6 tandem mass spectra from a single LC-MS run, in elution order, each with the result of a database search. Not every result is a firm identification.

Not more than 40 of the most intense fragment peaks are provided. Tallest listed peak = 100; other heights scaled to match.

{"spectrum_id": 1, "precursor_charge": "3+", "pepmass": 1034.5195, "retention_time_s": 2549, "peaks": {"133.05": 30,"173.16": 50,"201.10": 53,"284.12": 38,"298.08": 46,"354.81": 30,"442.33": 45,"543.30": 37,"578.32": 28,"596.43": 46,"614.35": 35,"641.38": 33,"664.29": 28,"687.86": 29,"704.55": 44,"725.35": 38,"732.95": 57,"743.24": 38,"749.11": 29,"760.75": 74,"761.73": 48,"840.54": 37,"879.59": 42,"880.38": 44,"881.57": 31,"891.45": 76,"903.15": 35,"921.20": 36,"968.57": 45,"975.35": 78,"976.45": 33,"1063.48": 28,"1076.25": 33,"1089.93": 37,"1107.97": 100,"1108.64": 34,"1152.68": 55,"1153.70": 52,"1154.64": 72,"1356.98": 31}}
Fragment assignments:
m/z 664.29: y5
m/z 879.59: y7
m/z 1152.68: y10
m/z 975.35: y18²⁺
m/z 1107.97: y21²⁺
m/z 201.10: b2
m/z 641.38: b7-H2O
m/z 173.16: a2
Best match: TVTATGQTKPPAPGQTQGDISSVSQEQM[Oxidation]LK
Confidence in the match: tentative, 60%

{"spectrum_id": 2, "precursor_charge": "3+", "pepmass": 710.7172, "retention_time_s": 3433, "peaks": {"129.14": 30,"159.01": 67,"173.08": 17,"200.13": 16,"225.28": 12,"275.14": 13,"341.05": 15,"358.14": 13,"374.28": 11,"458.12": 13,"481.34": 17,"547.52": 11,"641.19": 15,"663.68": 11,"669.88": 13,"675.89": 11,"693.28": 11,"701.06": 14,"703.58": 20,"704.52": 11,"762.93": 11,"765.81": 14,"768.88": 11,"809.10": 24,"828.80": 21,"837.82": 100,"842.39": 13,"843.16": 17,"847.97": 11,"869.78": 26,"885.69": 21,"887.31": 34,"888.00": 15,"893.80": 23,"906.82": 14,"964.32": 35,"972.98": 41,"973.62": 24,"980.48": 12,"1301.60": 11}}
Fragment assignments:
m/z 275.14: y2
m/z 374.28: y3
m/z 458.12: y12³⁺
m/z 765.81: y14²⁺
m/z 809.10: y15²⁺
m/z 837.82: y16²⁺
m/z 887.31: y17²⁺
m/z 972.98: y19²⁺
m/z 358.14: b4
m/z 129.14: y1-H2O
m/z 341.05: b4-NH3
m/z 641.19: b8-NH3 or b15-H2O²⁺
m/z 159.01: imm. W
Best match: SVGNVGSGTLGAALDRWDVKK
Confidence in the match: good, 90%

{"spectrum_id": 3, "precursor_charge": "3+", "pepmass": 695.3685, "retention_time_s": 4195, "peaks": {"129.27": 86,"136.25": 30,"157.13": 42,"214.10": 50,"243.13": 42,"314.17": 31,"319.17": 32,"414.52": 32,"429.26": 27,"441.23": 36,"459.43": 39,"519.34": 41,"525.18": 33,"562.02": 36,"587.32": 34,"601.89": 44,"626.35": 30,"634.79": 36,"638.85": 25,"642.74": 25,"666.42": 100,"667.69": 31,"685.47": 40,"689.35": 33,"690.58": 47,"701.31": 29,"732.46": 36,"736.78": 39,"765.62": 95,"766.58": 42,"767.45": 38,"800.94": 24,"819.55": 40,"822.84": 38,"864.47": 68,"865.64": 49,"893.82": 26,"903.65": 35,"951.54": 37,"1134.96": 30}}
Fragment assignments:
m/z 319.17: y3
m/z 519.34: y5
m/z 666.42: y6
m/z 765.62: y7
m/z 864.47: y8
m/z 1134.96: y12
m/z 157.13: b3²⁺
m/z 819.55: b7
m/z 214.10: a2 or b4²⁺
m/z 701.31: b14-H2O²⁺ or b14-NH3²⁺
m/z 136.25: imm. Y
m/z 766.58: y7 isotope
m/z 865.64: y8 isotope
Best match: KLANYTQMGGGVVVFSLDGK
Confidence in the match: good, 90%

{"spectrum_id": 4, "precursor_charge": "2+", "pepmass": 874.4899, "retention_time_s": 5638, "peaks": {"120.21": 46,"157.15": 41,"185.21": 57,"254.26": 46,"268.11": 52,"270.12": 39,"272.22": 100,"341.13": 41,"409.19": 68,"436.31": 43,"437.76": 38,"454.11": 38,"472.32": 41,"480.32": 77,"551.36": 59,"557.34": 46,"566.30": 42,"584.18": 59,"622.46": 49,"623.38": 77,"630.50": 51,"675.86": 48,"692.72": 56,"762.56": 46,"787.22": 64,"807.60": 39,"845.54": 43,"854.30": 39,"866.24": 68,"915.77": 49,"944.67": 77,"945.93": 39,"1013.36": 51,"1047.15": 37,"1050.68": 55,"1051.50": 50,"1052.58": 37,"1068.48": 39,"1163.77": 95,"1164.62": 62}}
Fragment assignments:
m/z 272.22: y2
m/z 409.19: y3
m/z 480.32: y4
m/z 551.36: y5
m/z 622.46: y6
m/z 1050.68: y10
m/z 1163.77: y11
m/z 185.21: b2
m/z 472.32: b5
m/z 254.26: y2-H2O
m/z 270.12: a3
m/z 157.15: a2 or y1-H2O
m/z 1164.62: y11 isotope
Best match: ALLSSILDEAIAAAHPR
Confidence in the match: firm, 99%

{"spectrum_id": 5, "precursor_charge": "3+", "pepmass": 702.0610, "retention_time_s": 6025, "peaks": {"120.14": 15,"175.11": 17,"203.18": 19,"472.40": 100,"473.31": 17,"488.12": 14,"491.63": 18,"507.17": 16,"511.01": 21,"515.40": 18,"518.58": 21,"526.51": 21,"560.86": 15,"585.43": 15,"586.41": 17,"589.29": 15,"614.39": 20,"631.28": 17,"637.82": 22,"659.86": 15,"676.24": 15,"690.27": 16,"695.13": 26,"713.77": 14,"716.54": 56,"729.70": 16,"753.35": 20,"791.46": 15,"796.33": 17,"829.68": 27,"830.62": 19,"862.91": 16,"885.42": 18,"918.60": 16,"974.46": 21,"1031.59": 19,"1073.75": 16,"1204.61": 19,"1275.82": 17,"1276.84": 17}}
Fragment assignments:
m/z 175.11: y1
m/z 472.40: y4
m/z 585.43: y5
m/z 716.54: y6
m/z 829.68: y7
m/z 1031.59: y9
m/z 974.46: b8
m/z 488.12: b8²⁺
m/z 1073.75: b9
m/z 1204.61: b10
m/z 1275.82: b11
m/z 695.13: b12²⁺
m/z 885.42: b7-H2O
m/z 473.31: y4 isotope
Best match: LVLERYEAVMAIMLPSLR
Confidence in the match: good, 90%

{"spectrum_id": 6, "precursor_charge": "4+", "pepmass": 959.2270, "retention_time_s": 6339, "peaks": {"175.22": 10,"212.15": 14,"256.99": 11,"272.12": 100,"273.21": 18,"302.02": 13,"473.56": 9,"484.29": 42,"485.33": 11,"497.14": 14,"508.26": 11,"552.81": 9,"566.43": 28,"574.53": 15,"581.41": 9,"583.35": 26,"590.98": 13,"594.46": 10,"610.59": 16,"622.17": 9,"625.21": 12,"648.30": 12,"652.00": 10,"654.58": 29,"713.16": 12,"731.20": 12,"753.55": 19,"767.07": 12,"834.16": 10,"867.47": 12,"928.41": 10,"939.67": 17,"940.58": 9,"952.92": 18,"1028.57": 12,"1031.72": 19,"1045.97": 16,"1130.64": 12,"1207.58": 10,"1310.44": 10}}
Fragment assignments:
m/z 175.22: y1
m/z 272.12: y2
m/z 484.29: y4
m/z 583.35: y5
m/z 654.58: y6
m/z 753.55: y7
m/z 939.67: y9
m/z 302.02: b3
m/z 610.59: b12²⁺
m/z 1130.64: b11-H2O
m/z 485.33: y4 isotope
m/z 940.58: y9 isotope
Best match: STLFNALTQTAAAQAANYPFC[Carbamidomethyl]TIEPNVGEVAVPDPR
Confidence in the match: good, 90%

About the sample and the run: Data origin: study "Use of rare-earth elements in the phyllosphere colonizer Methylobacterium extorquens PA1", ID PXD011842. The sample material stems from Methylorubrum extorquens PA1. The study examines how rare-earth elements such as La3+ regulate methanol dehydrogenases and other proteins in the phyllosphere bacterium Methylobacterium extorquens PA1. Proteomes of bacteria recovered from Arabidopsis thaliana leaves (in planta) were compared with those of bacteria grown on plates, and La3+-regulated proteins were identified in defined media. The sample: strain: PA1; material: bacterial cells. Digestion of the proteins employed trypsin. The measurements used Orbitrap Fusion as the mass spectrometer and HCD for fragmentation. Fragment m/z values are accurate only to about 0.5.